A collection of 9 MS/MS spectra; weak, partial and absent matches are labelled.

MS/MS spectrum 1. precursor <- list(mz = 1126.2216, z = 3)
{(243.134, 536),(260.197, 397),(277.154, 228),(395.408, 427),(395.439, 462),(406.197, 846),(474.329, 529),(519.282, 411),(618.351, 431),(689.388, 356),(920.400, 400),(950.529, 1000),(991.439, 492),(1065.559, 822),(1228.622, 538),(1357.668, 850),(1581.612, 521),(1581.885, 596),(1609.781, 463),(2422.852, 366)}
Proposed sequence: ELYLVAYKTPEDGEYFVEYDGGNTFTILK via the M+2 peak (prob. 90%)
Peak identities:
b2 243.134
y2 260.197
internal LY 277.154
b3 406.197
y4 474.329
b4 519.282
b5 618.351
b6 689.388
y9 950.529
y10 1065.559
y11 1228.622
y12 1357.668

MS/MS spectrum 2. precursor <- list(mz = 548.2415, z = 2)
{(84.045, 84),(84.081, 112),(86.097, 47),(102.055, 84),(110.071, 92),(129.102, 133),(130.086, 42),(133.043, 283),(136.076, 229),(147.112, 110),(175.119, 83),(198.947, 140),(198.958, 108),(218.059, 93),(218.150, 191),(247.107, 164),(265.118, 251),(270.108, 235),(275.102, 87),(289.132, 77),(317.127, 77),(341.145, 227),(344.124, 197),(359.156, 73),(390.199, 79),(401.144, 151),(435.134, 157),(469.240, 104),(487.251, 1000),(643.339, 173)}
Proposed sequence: EYC(cam)GVPGDAK (prob. 99%)
Peak identities:
imm E-H2O 84.045
imm K-NH3 84.081
a1 102.055
y1-H2O 129.102
y1-NH3 130.086
imm C(cam) 133.043
imm Y 136.076
y1 147.112
internal C(cam)G 218.059
y2 218.150
a2 265.118
internal PGD 270.108
b2-H2O 275.102
internal C(cam)GV 317.127
internal PGDA 341.145
y4 390.199
b3-H2O 435.134
y5-H2O 469.240
y5 487.251
y7 643.339

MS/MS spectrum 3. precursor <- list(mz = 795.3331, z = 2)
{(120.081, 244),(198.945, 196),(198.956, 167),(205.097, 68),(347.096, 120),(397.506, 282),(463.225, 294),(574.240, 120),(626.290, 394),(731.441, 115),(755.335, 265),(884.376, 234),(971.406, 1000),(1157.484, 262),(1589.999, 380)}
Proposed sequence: FGNNWSQ(deam)EYGSSGR (prob. 99%)
Peak identities:
imm F 120.081
b2 205.097
y5 463.225
y6 626.290
y7 755.335
y8 884.376
y9 971.406
y10 1157.484

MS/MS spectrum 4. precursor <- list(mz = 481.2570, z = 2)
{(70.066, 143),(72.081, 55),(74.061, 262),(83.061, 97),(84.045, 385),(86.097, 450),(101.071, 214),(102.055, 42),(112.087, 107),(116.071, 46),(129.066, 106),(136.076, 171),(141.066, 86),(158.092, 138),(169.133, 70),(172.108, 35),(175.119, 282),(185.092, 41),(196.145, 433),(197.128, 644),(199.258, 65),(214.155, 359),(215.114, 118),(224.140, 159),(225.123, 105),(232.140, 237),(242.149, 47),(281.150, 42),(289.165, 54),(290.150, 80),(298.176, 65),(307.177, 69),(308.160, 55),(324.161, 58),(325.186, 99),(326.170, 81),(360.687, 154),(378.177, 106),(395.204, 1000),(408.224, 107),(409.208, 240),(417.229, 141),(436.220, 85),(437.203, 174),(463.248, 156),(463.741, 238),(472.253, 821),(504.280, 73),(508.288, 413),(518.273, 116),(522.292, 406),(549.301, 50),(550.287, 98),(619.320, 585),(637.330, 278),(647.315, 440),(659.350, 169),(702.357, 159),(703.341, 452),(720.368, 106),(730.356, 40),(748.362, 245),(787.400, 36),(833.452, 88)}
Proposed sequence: no confident match

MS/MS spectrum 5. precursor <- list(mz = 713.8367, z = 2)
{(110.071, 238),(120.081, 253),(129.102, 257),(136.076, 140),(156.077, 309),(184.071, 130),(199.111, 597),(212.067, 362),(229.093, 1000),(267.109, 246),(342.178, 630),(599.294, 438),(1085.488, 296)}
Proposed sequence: NNLLEDEPFAQH (prob. 85%)
Peak identities:
imm H 110.071
imm F 120.081
y1 156.077
b2-NH3 212.067
b2 229.093
y2-NH3 267.109
b3 342.178
y5 599.294
y9 1085.488

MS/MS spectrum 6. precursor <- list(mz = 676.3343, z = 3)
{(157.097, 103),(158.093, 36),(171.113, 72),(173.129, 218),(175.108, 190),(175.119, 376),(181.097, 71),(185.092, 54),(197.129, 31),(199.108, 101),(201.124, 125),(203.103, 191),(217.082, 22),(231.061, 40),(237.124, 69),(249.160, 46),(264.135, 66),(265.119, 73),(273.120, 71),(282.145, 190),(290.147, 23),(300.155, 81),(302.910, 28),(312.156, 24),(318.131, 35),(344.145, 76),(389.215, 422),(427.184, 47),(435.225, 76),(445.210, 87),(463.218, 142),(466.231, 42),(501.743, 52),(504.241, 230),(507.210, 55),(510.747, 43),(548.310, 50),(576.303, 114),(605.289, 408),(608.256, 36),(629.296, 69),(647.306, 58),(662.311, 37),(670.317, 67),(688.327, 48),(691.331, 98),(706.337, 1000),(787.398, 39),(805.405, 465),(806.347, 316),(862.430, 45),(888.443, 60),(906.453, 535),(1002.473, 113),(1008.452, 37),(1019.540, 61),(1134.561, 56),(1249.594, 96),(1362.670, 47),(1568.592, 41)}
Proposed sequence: TTPTTYIDDITVTTDVDR (prob. 99%)
Peak identities:
y1-NH3 158.093
internal TP-CO 171.113
internal TV-CO 173.129
a2 175.108
y1 175.119
internal TP-H2O 181.097
b2-H2O 185.092
internal TP 199.108
internal TV 201.124
b2 203.103
internal TD 217.082
internal DD 231.061
internal TY-CO 237.124
internal TY 265.119
y2-NH3 273.120
b3-H2O 282.145
y2 290.147
b3 300.155
internal TTD 318.131
internal IDD 344.145
y3 389.215
internal PTTY 463.218
y4 504.241
internal YIDD 507.210
internal PTTYI 576.303
y5 605.289
b6-H2O 647.306
y6-H2O 688.327
internal PTTYID 691.331
y6 706.337
y7-H2O 787.398
y7 805.405
y8-H2O 888.443
y8 906.453
b9 1008.452
y9 1019.540
y10 1134.561
y11 1249.594
y12 1362.670

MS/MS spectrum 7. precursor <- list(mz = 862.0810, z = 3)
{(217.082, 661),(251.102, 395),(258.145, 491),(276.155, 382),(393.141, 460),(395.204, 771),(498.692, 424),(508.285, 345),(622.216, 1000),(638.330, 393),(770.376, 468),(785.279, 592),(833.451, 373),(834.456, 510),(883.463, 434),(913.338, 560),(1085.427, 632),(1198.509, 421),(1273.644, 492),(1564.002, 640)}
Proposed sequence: M(ox)FS(-h2o)EEYQTALLENYHLILDEK (prob. 20%) or M(ox)FSE(-h2o)EYQTALLENYHLILDEK (prob. 10%) or M(ox)FSEE(-h2o)YQTALLENYHLILDEK (prob. 10%)
Localization is not certain.
Peak identities for the first candidate:
y2-H2O 258.145
y2 276.155
b5 622.216
b6 785.279
b7 913.338
b9 1085.427
b10 1198.509
y10 1273.644

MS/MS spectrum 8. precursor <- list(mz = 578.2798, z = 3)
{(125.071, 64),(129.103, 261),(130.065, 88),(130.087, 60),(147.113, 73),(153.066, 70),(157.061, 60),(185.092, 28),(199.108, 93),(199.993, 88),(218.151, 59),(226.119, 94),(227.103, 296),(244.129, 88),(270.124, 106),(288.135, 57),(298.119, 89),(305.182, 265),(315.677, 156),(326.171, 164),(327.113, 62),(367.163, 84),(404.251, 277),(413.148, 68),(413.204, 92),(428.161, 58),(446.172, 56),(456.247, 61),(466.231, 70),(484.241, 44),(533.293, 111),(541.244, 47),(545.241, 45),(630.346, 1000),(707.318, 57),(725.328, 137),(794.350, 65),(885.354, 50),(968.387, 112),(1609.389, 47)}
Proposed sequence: EWDKPSC(cam)TVPEVSAK (prob. 90%)
Peak identities:
y1-H2O 129.103
y1-NH3 130.087
y1 147.113
internal PS 185.092
internal PE-CO 199.108
y2 218.151
internal PE 227.103
internal DK 244.129
a2 288.135
b2-H2O 298.119
y3 305.182
y6^2 315.677
internal VPE 326.171
y4 404.251
b3-H2O 413.148
internal PEVS 413.204
internal PSC(cam)T 446.172
internal PEVSA 484.241
y5 533.293
b4-H2O 541.244
internal PSC(cam)TV 545.241
y6 630.346
b6-H2O 725.328
b7-H2O 885.354

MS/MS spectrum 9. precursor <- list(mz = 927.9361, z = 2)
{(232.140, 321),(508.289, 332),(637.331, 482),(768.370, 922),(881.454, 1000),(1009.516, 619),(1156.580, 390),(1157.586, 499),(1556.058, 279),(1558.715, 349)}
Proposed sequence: NVNNGEAFQLMELYGR (prob. 90%)
Peak identities:
y2 232.140
y4 508.289
y5 637.331
y6 768.370
y7 881.454
y8 1009.516
y9 1156.580
y9 M+1 1157.586

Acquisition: organism=Rattus norvegicus. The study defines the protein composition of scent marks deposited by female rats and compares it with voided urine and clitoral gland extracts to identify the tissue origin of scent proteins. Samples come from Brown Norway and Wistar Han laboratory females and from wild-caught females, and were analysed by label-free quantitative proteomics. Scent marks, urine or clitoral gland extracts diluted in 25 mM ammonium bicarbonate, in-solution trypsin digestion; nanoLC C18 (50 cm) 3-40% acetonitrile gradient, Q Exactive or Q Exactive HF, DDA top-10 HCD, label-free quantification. Protease: trypsin.